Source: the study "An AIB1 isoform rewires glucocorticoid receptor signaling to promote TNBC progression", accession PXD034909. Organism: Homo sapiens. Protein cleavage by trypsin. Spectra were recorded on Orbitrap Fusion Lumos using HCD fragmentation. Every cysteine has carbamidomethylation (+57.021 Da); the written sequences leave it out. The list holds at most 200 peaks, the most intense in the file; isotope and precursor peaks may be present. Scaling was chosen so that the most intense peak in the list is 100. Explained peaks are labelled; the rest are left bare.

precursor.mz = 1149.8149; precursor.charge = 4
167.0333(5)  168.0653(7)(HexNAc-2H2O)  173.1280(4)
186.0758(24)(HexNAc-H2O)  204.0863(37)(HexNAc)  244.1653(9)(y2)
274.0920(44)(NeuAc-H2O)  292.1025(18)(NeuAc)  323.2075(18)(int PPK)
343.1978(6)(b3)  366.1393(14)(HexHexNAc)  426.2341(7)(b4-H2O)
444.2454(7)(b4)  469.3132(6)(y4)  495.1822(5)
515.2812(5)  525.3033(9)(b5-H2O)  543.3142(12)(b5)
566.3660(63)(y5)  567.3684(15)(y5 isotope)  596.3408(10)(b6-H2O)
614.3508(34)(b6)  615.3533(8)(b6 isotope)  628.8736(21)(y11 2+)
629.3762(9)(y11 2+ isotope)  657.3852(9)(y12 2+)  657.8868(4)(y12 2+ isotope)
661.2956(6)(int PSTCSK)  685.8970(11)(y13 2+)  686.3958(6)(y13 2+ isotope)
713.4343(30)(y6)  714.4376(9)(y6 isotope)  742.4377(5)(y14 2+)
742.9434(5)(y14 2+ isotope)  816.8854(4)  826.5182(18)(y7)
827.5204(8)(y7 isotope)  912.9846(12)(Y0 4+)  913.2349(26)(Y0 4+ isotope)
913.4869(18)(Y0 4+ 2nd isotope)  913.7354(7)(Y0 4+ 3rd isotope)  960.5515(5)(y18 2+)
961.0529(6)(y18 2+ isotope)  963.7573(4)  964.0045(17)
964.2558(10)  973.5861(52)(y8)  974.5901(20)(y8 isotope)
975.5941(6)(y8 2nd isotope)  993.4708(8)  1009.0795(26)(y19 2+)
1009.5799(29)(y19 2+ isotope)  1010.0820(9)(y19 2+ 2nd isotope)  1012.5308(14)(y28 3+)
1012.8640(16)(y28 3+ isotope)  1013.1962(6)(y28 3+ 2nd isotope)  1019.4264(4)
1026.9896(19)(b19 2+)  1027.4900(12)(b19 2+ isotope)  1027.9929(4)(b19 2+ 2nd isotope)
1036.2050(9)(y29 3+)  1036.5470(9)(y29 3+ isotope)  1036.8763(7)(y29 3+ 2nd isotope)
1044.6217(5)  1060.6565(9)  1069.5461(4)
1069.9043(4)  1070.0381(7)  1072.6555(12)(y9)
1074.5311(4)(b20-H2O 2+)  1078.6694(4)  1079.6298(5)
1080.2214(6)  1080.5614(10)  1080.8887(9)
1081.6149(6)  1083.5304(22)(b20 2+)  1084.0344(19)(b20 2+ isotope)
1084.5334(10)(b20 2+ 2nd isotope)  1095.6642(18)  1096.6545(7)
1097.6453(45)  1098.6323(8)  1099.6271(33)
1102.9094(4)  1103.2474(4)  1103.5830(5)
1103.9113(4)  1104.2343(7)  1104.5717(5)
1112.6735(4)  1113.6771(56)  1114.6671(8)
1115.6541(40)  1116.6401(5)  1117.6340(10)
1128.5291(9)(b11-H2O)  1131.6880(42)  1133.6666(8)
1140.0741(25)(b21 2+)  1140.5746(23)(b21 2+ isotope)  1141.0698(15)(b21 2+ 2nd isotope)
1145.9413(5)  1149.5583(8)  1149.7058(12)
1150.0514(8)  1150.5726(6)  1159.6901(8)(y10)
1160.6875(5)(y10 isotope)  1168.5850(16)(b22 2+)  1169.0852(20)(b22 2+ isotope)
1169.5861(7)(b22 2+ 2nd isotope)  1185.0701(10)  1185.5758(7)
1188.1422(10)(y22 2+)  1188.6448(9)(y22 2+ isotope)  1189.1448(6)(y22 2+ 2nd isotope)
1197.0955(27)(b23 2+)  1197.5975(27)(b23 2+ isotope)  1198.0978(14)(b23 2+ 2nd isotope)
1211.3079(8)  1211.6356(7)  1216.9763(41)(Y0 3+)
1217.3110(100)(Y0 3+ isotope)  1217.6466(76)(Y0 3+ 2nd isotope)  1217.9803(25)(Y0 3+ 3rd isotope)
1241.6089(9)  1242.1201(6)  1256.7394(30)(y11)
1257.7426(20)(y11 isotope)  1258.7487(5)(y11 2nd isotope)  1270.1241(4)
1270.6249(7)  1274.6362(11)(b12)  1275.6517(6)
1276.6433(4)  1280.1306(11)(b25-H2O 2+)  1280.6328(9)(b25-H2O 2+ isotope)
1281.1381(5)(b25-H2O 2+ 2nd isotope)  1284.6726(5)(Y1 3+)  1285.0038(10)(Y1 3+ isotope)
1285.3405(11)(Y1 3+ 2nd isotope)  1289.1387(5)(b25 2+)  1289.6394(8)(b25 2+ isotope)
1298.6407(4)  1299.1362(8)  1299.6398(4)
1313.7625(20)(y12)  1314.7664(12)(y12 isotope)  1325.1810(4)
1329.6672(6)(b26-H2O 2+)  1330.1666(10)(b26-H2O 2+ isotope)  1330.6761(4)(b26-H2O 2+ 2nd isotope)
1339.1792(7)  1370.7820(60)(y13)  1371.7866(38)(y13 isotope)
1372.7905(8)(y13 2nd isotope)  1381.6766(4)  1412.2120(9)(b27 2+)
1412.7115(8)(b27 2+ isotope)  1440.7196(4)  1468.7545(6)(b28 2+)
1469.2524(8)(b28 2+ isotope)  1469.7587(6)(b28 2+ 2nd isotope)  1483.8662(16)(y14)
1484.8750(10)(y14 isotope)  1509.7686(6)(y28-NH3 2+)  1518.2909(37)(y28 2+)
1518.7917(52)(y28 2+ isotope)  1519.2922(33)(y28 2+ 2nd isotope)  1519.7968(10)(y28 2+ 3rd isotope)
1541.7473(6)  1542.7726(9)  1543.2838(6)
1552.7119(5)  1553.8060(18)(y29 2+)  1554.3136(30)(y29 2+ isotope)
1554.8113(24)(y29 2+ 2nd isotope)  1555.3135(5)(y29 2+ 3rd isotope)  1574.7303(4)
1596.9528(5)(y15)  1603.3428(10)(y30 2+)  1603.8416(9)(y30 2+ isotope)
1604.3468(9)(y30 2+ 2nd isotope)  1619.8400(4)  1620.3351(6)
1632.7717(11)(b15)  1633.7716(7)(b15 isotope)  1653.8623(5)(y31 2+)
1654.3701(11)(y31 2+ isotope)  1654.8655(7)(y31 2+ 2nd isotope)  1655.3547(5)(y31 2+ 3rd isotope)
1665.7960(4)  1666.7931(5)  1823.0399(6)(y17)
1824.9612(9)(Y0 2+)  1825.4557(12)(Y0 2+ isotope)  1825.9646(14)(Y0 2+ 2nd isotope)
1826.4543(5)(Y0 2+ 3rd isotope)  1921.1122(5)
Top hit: VDKTVAPSTCSKPTCPPPELLGGPSVFIFPPKPK with O-linked sugar of composition HexNAc1Hex1NeuAc2 (+947.323 Da); the site is not settled, probability 90%
Observed mass: 4595.230 Da